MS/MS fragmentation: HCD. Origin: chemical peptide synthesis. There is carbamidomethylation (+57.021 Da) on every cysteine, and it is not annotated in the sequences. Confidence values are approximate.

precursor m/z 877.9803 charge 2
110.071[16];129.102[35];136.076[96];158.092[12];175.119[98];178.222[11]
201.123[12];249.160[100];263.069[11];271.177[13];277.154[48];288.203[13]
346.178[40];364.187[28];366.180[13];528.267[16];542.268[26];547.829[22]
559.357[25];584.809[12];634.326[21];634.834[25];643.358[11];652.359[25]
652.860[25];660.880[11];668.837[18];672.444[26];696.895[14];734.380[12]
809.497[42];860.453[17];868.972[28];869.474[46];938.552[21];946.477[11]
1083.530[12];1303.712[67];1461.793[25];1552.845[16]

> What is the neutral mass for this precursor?
From (m/z − 1.00728) × 2 we get 1753.946 Da.

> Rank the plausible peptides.
  YLSAPEREHLASLIR, almost certain

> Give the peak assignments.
{"y(1)": 175.12, "y(2)": 288.20, "y(5)": 559.36, "y(6)": 672.44, "y(7)": 809.50, "y(8)": 938.55, "y(9)++": 547.83, "y(11)++": 660.88, "b(2)": 277.15, "b(3)": 364.19, "b(8)": 946.48, "b(9)": 1083.53, "b(9)++": 542.27, "b(11)++": 634.33, "b(13)++": 734.38, "y(1)-NH3": 158.09, "y(2)-NH3": 271.18, "y(11)-NH3": 1303.71, "y(11)-NH3++": 652.36, "y(13)-NH3": 1461.79, "b(3)-H2O": 346.18, "b(12)-H2O++": 668.84, "a(2)": 249.16, "precursor-H2O++": 868.97, "precursor-NH3++": 869.47, "int(LS)": 201.12, "imm H": 110.07, "imm Y": 136.08, "y(11)-NH3++ 13C": 652.86}

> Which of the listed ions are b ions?
b2, b3, b8, b9, b11 and b13.